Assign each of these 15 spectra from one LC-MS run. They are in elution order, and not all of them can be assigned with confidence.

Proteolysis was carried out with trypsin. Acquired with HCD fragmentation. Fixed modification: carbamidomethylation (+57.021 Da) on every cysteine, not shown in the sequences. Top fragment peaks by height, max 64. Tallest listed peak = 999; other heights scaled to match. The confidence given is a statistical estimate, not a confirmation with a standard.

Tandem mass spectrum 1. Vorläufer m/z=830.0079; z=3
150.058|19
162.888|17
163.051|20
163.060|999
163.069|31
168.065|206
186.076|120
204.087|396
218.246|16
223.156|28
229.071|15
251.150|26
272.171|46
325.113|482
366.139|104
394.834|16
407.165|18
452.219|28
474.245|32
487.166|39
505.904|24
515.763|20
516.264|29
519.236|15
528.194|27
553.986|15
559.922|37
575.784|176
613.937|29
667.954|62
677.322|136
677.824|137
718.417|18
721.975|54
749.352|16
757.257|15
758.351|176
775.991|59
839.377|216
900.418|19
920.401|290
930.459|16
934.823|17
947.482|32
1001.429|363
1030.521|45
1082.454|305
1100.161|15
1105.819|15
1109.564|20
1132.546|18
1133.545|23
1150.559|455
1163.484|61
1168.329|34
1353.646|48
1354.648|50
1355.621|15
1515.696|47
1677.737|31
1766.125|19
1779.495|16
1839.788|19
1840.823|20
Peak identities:
272.171,y2
251.150,b2
452.219,b4
223.156,a2
168.065,HexNAc-2H2O
186.076,HexNAc-H2O
204.087,HexNAc
366.139,HexHexNAc
474.245,Y0++
505.904,Y3+++
528.194,Hex2HexNAc
559.922,Y4+++
575.784,Y1++
613.937,Y5+++
677.322,Y2++
758.351,Y3++
839.377,Y4++
920.401,Y5++
947.482,Y0
1150.559,Y1
1353.646,Y2
1515.696,Y3
1677.737,Y4
1839.788,Y5
677.824,Y2++ isotope
1354.648,Y2 isotope
Best candidate: HLN[Glycan:HexNAc2Hex7]SSHPR
Match probability: 0.90

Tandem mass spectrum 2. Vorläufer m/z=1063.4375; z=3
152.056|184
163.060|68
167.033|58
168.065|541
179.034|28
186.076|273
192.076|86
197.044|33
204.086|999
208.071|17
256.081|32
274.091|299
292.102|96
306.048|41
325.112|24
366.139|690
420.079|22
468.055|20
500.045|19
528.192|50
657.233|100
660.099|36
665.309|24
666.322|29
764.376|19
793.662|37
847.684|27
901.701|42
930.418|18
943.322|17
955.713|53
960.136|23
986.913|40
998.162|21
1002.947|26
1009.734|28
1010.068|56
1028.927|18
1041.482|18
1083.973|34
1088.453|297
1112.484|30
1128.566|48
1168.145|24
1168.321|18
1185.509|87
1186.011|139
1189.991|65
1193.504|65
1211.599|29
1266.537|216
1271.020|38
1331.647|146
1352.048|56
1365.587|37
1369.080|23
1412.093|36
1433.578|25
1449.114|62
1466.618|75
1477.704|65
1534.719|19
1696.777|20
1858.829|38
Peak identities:
665.309,y7
764.376,y8
168.065,HexNAc-2H2O
186.076,HexNAc-H2O
204.086,HexNAc
274.091,NeuAc-H2O
292.102,NeuAc
366.139,HexHexNAc
528.192,Hex2HexNAc
657.233,HexHexNAcNeuAc
666.322,Y1++
1128.566,Y0
1331.647,Y1
1477.704,Y1+Fuc
1534.719,Y2
1696.777,Y3
1858.829,Y4
Best candidate: IHN[Glycan:HexNAc4Hex5Fuc1NeuAc1]VTASDSGK
Match probability: 0.90

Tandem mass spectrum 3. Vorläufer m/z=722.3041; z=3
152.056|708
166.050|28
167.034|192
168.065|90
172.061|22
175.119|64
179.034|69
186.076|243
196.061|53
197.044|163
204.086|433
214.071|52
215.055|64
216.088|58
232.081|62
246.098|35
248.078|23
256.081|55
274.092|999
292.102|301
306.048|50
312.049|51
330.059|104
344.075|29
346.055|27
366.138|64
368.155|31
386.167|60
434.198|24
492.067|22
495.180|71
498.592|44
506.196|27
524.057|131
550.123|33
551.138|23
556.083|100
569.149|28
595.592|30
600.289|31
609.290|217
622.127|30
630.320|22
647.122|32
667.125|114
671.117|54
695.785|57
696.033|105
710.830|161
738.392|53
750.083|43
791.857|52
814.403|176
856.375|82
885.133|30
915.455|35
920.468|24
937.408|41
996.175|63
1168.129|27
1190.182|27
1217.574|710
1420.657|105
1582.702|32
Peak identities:
175.119,y1
434.198,y4
630.320,y6
814.403,y8
915.455,y9
386.167,b5-H2O
168.065,HexNAc-2H2O
186.076,HexNAc-H2O
204.086,HexNAc
274.092,NeuAc-H2O
292.102,NeuAc
366.138,HexHexNAc
609.290,Y0++
710.830,Y1++
1217.574,Y0
1420.657,Y1
Best candidate: GSGTTPSPVSGDR, carrying O-linked sugar of composition HexNAc1Hex1NeuAc2 (+947.323 Da) at an undetermined site
Match probability: 0.90

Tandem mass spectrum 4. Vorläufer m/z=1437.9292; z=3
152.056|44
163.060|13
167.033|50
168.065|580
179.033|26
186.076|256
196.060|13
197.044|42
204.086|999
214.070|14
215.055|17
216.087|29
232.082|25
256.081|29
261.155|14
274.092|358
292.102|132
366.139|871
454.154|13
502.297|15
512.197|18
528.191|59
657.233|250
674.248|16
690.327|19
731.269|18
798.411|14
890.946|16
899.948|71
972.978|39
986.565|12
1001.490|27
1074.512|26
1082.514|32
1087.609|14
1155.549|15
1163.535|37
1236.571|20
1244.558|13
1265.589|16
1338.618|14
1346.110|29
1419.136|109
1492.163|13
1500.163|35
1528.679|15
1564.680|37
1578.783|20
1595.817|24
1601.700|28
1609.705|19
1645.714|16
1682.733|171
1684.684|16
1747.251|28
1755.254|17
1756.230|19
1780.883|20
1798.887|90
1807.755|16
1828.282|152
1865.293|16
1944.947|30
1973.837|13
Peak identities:
261.155,y2
502.297,y4
986.565,y10
1087.609,y11
168.065,HexNAc-2H2O
186.076,HexNAc-H2O
204.086,HexNAc
274.092,NeuAc-H2O
292.102,NeuAc
366.139,HexHexNAc
512.197,HexHexNAcFuc
528.191,Hex2HexNAc
657.233,HexHexNAcNeuAc
798.411,Y0++
899.948,Y1++
972.978,Y1+Fuc++
1001.490,Y2++
1074.512,Y2+Fuc++
1082.514,Y3++
1163.535,Y4++
1244.558,Y5++
1595.817,Y0
1798.887,Y1
1944.947,Y1+Fuc
Best candidate: EAGN[Glycan:HexNAc5Hex6Fuc1NeuAc2]HTSGAGLVQINK
Match probability: 0.90

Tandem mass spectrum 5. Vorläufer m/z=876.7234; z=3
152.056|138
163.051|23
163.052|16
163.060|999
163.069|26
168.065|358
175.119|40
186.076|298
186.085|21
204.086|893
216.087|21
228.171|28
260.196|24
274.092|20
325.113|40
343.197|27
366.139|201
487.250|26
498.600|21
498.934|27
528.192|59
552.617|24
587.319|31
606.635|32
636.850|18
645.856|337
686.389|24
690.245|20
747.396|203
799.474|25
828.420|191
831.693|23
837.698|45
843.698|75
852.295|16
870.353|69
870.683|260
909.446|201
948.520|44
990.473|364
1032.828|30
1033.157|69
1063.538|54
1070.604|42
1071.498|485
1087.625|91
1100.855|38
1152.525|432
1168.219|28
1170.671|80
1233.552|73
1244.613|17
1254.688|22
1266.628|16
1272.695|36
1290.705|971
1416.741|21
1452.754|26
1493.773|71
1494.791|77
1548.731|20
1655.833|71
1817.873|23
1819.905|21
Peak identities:
175.119,y1
228.171,b2
343.197,b3
587.319,b5
686.389,b6
799.474,b7
168.065,HexNAc-2H2O
186.076,HexNAc-H2O
204.086,HexNAc
366.139,HexHexNAc
498.600,Y2+++
528.192,Hex2HexNAc
552.617,Y3+++
606.635,Y4+++
645.856,Y1++
747.396,Y2++
828.420,Y3++
909.446,Y4++
990.473,Y5++
1087.625,Y0
1290.705,Y1
1493.773,Y2
1655.833,Y3
498.934,Y2+++ isotope
Best candidate: VKDLMVIN[Glycan:HexNAc2Hex7]R
Match probability: 0.90

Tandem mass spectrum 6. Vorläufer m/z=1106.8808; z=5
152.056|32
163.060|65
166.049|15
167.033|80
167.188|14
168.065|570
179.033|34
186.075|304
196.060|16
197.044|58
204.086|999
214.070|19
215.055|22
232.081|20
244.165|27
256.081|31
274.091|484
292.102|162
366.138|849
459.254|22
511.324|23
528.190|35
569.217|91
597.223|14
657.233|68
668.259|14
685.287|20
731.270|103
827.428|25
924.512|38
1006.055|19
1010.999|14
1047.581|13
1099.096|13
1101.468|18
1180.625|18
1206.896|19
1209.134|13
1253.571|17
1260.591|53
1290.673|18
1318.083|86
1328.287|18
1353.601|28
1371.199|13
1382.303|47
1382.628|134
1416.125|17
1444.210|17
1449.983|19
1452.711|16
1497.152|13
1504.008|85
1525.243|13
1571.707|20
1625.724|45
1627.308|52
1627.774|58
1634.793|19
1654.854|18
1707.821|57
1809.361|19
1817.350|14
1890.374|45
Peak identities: none
Best candidate: unknown

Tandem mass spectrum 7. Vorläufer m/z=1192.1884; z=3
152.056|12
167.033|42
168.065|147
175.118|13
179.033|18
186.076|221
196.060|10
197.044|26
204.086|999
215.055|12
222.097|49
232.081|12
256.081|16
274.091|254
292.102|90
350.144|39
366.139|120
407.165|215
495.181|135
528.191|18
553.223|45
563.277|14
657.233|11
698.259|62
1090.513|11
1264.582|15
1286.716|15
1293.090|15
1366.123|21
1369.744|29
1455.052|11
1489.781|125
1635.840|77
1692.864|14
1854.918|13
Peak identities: none
Best candidate: unassigned

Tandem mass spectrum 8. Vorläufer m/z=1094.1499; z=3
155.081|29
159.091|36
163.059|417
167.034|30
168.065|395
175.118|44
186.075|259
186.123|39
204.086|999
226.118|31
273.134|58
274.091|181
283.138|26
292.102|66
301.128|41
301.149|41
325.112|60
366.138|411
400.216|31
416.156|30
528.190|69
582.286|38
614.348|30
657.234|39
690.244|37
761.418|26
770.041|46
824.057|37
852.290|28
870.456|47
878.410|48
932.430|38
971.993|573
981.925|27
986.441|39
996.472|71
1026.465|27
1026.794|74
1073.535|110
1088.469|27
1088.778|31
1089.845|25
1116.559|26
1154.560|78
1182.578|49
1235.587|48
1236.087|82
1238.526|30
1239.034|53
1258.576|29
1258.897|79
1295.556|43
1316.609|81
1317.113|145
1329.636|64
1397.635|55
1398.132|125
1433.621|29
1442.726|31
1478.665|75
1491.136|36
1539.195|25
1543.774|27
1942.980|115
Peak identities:
175.118,y1
186.123,b2
301.149,b3
400.216,b4
614.348,b6
761.418,b7
283.138,b3-H2O
168.065,HexNAc-2H2O
186.075,HexNAc-H2O
204.086,HexNAc
366.138,HexHexNAc
528.190,Hex2HexNAc
770.041,Y3+++
824.057,Y4+++
870.456,Y0++
971.993,Y1++
1073.535,Y2++
1154.560,Y3++
1235.587,Y4++
1316.609,Y5++
1942.980,Y1
1236.087,Y4++ isotope
1317.113,Y5++ isotope
Best candidate: GKDVTIFSVGVYNANR with an N-glycan of about 1541 Da, composition not settled
Match probability: 0.90

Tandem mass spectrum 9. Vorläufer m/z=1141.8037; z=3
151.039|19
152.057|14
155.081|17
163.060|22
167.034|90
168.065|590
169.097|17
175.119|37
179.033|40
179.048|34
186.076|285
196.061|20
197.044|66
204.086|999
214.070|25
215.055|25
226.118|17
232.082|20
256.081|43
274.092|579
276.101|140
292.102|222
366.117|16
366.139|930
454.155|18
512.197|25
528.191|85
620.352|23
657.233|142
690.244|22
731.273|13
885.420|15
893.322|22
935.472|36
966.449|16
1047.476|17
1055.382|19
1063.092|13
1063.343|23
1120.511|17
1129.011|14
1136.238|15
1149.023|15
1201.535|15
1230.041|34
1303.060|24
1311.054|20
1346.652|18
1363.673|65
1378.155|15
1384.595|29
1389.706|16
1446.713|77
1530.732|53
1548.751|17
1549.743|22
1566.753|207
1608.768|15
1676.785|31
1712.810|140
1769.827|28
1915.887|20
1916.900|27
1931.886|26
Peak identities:
175.119,y1
620.352,y5
935.472,y7
168.065,HexNAc-2H2O
186.076,HexNAc-H2O
204.086,HexNAc
274.092,NeuAc-H2O
292.102,NeuAc
366.139,HexHexNAc
512.197,HexHexNAcFuc
528.191,Hex2HexNAc
657.233,HexHexNAcNeuAc
885.420,Y2++
966.449,Y3++
1047.476,Y4++
1363.673,Y0
1566.753,Y1
1712.810,Y1+Fuc
1769.827,Y2
1915.887,Y2+Fuc
1931.886,Y3
1916.900,Y2+Fuc isotope
Best candidate: N[Glycan:HexNAc4Hex5Fuc1NeuAc1]NTVWEFANIR
Match probability: 0.90

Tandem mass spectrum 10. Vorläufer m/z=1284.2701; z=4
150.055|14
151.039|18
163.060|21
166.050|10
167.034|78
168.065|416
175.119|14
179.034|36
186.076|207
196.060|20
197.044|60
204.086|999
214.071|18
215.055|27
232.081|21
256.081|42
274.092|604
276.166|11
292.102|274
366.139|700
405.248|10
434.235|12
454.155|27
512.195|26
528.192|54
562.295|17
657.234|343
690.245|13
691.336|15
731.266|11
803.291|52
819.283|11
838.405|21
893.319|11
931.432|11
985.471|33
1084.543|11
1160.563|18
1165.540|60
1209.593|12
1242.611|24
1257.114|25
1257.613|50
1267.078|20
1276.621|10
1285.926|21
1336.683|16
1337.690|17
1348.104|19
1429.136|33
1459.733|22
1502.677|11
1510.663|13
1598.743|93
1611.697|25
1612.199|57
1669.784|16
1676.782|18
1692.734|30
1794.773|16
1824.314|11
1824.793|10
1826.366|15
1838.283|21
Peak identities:
175.119,y1
276.166,y2
434.235,y4
562.295,y5
691.336,y6
838.405,y7
985.471,y8
1084.543,y9
1242.611,y11
1598.743,y15
1669.784,y16
168.065,HexNAc-2H2O
186.076,HexNAc-H2O
204.086,HexNAc
274.092,NeuAc-H2O
292.102,NeuAc
366.139,HexHexNAc
512.195,HexHexNAcFuc
528.192,Hex2HexNAc
657.234,HexHexNAcNeuAc
1165.540,Y1++
1267.078,Y2++
1348.104,Y3++
1429.136,Y4++
Best candidate: EN[Glycan:HexNAc5Hex6Fuc1NeuAc3]LTAPGSDSAVFFEQGTTR
Match probability: 0.90

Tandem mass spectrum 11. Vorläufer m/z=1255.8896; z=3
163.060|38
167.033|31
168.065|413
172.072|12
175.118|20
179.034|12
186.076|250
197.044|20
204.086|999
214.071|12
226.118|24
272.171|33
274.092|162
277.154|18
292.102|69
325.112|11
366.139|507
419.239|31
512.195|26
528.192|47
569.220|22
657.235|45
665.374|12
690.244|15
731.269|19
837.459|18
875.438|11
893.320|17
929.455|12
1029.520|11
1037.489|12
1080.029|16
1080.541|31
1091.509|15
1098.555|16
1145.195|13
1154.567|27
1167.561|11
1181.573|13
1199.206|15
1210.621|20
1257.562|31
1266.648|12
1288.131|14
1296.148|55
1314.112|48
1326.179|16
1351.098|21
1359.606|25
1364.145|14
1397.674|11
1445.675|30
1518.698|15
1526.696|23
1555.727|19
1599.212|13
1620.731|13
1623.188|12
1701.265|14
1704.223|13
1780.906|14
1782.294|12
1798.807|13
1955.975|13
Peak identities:
175.118,y1
272.171,y2
419.239,y3
665.374,y5
837.459,y7
277.154,b2
168.065,HexNAc-2H2O
186.076,HexNAc-H2O
204.086,HexNAc
366.139,HexHexNAc
512.195,HexHexNAcFuc
528.192,Hex2HexNAc
1080.029,Y1++
1181.573,Y2++
1955.975,Y0
Best candidate: IYVLDGTQNDTAFVFPR carrying about 1810 Da of N-glycan of unsettled composition
Match probability: 0.90

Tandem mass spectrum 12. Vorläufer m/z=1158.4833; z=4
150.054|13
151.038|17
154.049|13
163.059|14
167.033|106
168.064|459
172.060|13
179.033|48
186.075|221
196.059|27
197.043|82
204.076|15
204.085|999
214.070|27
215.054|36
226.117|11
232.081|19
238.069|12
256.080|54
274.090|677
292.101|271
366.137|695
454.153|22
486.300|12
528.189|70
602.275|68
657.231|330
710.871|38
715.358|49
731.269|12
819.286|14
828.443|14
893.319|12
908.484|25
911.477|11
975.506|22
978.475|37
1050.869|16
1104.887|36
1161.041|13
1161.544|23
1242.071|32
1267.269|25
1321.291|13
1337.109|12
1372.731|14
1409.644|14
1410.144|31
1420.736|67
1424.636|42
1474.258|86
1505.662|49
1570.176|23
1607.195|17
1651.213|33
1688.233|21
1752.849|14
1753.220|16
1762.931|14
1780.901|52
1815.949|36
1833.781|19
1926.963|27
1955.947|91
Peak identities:
602.275,y5
715.358,y6
828.443,y7
975.506,y8
168.064,HexNAc-2H2O
186.075,HexNAc-H2O
204.085,HexNAc
274.090,NeuAc-H2O
292.101,NeuAc
366.137,HexHexNAc
528.189,Hex2HexNAc
657.231,HexHexNAcNeuAc
978.475,Y1++
1161.041,Y3++
1242.071,Y4++
1752.849,Y0
1955.947,Y1
1161.544,Y3++ isotope
Best candidate: YTGNASALFILPDQDK carrying about 2878 Da of N-glycan of unsettled composition
Match probability: 0.90

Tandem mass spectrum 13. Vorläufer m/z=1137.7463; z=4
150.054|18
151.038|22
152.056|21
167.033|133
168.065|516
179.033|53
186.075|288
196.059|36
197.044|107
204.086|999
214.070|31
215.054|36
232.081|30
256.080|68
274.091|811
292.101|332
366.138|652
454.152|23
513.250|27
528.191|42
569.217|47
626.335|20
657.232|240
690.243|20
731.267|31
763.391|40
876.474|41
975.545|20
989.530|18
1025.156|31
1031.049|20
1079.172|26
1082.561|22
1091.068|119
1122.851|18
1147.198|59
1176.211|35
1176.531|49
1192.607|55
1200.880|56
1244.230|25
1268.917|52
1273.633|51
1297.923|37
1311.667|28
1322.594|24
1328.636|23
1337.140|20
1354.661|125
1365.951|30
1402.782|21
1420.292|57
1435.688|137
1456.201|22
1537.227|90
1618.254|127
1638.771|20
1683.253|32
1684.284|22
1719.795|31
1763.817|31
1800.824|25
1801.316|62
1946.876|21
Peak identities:
513.250,y4
626.335,y5
763.391,y6
876.474,y7
975.545,y8
1402.782,y12
168.065,HexNAc-2H2O
186.075,HexNAc-H2O
204.086,HexNAc
274.091,NeuAc-H2O
292.101,NeuAc
366.138,HexHexNAc
528.191,Hex2HexNAc
657.232,HexHexNAcNeuAc
989.530,Y0++
1091.068,Y1++
1192.607,Y2++
1273.633,Y3++
1354.661,Y4++
1435.688,Y5++
Best candidate: NSFN[Glycan:HexNAc5Hex6NeuAc2]ISNLLVLHLSHNR
Match probability: 0.90

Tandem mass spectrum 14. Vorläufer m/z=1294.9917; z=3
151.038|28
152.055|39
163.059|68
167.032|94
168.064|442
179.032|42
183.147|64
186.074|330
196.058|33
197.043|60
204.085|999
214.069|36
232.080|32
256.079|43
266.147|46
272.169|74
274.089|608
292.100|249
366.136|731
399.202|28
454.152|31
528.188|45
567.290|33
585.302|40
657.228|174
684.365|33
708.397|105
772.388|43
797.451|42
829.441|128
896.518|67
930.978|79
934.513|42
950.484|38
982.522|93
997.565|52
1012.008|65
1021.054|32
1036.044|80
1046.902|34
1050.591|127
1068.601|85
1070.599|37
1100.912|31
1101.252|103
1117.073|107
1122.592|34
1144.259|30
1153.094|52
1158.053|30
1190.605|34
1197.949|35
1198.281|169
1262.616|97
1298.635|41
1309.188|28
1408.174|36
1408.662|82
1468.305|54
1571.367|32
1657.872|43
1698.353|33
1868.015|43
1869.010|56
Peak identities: none
Best candidate: unassigned

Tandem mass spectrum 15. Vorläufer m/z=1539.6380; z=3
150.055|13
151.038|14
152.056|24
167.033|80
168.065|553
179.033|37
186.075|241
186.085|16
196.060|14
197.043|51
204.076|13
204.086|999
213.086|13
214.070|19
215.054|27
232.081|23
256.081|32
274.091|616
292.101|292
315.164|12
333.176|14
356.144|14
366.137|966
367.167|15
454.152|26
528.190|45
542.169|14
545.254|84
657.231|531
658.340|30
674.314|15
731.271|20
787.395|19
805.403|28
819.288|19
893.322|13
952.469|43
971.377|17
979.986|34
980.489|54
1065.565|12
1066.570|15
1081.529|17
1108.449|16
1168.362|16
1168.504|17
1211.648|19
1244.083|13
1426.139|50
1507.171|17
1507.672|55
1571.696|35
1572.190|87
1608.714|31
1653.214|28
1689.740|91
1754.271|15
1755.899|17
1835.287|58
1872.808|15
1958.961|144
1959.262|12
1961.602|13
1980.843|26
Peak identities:
333.176,y3
545.254,y5
658.340,y6
805.403,y7
952.469,y8
1065.565,y9
1211.648,b11
315.164,y3-H2O
674.314,b7-NH3
787.395,b8-NH3
1081.529,b10-NH3
168.065,HexNAc-2H2O
186.075,HexNAc-H2O
204.086,HexNAc
274.091,NeuAc-H2O
292.101,NeuAc
366.137,HexHexNAc
528.190,Hex2HexNAc
657.231,HexHexNAcNeuAc
979.986,Y1++
1755.899,Y0
1958.961,Y1
186.085,int(NA)
213.086,int(PD)
980.489,Y1++ isotope
1066.570,y9 isotope
Best candidate: YLGN[Glycan:HexNAc5Hex6NeuAc3]ATAIFFLPDEGK
Match probability: 0.90